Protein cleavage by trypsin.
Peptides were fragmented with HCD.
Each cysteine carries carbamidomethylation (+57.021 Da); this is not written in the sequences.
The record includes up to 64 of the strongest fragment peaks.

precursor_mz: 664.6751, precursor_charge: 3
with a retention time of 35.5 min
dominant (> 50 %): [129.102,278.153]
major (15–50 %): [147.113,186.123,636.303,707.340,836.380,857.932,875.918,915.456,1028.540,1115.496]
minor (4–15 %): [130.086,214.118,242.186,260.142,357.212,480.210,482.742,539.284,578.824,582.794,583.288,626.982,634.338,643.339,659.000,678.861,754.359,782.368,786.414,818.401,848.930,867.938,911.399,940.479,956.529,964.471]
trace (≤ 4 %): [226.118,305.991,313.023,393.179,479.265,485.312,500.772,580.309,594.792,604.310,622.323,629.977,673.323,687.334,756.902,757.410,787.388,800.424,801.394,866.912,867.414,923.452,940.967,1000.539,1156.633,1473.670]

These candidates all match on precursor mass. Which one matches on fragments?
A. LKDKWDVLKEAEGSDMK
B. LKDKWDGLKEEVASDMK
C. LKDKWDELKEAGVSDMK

Pick C, LKDKWDELKEAGVSDMK. b and y ions matched to peaks: 15 for A, 16 for B and 27 for C.

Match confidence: 99%
Fragment matches: [(129.102, "y_1-H2O"), (278.153, "y_2"), (875.918, "y_15++"), (836.380, "y_8"), (857.932, "b_15++"), (707.340, "y_7"), (636.303, "y_6"), (915.456, "b_7"), (1028.540, "b_8"), (147.113, "y_1"), (242.186, "b_2"), (818.401, "y_14++"), (754.359, "y_13++"), (626.982, "y_16+++"), (539.284, "y_10++"), (480.210, "y_4"), (964.471, "y_9"), (578.824, "b_9++"), (643.339, "b_10++"), (357.212, "b_3"), (848.930, "b_15-H2O++"), (786.414, "b_6"), (678.861, "b_11++"), (130.086, "y_1-NH3"), (482.742, "y_9++"), (659.000, "prec-NH3+++"), (634.338, "b_10-H2O++"), (260.142, "y_2-H2O"), (800.424, "b_14++"), (867.414, "y_15-NH3++"), (757.410, "b_13++ M+1"), (485.312, "b_4"), (393.179, "y_3"), (923.452, "b_16++"), (756.902, "b_13++"), (1156.633, "b_9"), (594.792, "y_11-H2O++"), (1000.539, "a_8"), (866.912, "y_15-H2O++")]